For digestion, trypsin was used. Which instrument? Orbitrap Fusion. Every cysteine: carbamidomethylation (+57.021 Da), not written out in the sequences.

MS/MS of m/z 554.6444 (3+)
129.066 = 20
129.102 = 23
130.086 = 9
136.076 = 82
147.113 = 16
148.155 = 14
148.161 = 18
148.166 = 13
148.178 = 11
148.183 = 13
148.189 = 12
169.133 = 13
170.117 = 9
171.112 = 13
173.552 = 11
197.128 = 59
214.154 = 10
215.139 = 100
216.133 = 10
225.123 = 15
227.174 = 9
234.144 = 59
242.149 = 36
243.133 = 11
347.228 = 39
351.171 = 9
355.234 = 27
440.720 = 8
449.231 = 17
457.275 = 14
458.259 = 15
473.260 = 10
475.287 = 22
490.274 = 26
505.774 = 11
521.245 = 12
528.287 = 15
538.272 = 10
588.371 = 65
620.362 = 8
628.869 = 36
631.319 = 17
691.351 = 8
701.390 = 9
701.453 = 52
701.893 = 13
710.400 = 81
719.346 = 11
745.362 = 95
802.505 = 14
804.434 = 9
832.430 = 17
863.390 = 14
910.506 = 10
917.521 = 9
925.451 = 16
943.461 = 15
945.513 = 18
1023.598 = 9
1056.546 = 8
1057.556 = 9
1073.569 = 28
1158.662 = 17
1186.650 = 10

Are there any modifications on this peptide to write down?
No, nothing to report.

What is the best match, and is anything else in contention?
  EIYSRNPTILQISK [99%]

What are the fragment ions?
y1-18 129.102
y1-17 130.086
immonium Y 136.076
y1 147.113
int. LQ-28 214.154
a2 215.139
y2-18 216.133
b2-18 225.123
int. IL 227.174
y2 234.144
int. LQ 242.149
b2 243.133
y3 347.228
int. ILQ 355.234
y4-18 457.275
y4-17 458.259
y4 475.287
int. YSRN 521.245
y5 588.371
y11^2+ 628.869
b5-18 631.319
y12-18^2+ 701.390
y6 701.453
y12-17^2+ 701.893
y12^2+ 710.400
b6-18 745.362
y7 802.505
b8-18 943.461
b9-18 1056.546
b9-18 isotope 1057.556

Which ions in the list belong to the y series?
y1, y2, y3, y4, y5, y6, y7, y11 and y12.

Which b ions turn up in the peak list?
b2.